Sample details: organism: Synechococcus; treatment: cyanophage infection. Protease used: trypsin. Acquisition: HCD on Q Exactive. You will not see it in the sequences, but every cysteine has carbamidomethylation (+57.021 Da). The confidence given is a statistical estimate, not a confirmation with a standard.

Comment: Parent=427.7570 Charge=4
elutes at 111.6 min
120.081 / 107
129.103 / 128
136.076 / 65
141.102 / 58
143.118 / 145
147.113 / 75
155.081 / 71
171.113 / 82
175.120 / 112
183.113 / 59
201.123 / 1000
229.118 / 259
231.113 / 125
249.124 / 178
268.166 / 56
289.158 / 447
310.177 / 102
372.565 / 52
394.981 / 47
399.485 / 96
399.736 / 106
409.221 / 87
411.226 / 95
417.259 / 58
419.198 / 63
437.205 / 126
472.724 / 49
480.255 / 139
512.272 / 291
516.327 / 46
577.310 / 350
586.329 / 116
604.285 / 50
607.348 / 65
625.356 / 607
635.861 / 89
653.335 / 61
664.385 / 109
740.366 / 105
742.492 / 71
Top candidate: LPGLPDHHVLLVNKR
Probability: 90%
Mods: none
Share of listed intensity explained: 13%
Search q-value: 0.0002
Peak assignments: 175.120 [y1]; 268.166 [b3]; 372.565 [y9 3+]; 399.485 [y14 4+]; 399.736 [y14 4+ 13C]; 417.259 [y3]; 516.327 [y4]; 607.348 [y10-NH3 2+]; 664.385 [y11 2+]; 742.492 [y6]